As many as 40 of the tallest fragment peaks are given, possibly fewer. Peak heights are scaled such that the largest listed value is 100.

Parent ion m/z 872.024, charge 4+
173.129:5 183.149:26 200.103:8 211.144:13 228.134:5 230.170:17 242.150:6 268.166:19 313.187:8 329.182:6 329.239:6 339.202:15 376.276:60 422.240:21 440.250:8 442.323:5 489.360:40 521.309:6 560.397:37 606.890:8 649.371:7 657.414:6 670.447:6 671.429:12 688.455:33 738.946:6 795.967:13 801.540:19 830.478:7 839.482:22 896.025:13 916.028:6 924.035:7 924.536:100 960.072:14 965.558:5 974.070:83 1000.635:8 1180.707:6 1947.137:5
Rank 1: [TMT6plex]-VLNGLK[TMT6plex]ETYNSLGVPIGATVQAIQAIK[TMT6plex], 0.99
Chemical formula: C150[13C]12H273N36[15N]3O44
Calculated monoisotopic mass: 3484.0637 Da
Bond coverage: 16 of 26
Source protein: Allophycocyanin beta chain (apcB, P06113)
Organism: Synechococcus sp.
Precursor neutral mass: 3484.067 Da
Peak assignments: int PI-CO 183.149; int QA 200.103; int PI 211.144; int LN 228.134; intact tag 230.170; int IQ 242.150; int PIG 268.166; int QAI 313.187; int TVQ 329.182; b1 329.239; int PIGA 339.202; y1 376.276; int PIGAT 440.250; b2 442.323; y2 489.360; y3 560.397; b7^2 606.890; b8^2 657.414; y4-H2O 670.447; y4-NH3 671.429; y4 688.455; b9^2 738.946; b10^2 795.967; y5 801.540; b11-H2O^2 830.478; b11^2 839.482; b12^2 896.025; b13-NH3^2 916.028; b13^2 924.536; b14-NH3^2 965.558; b14^2 974.070; y7 1000.635; b14 1947.137

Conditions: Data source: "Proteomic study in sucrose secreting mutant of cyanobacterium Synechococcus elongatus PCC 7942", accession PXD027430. The sample was prepared from Synechococcus elongatus PCC 7942 = FACHB-805. Experimental condition: strain: PCC 7942. Protease used: trypsin. The instrument was Q Exactive HF.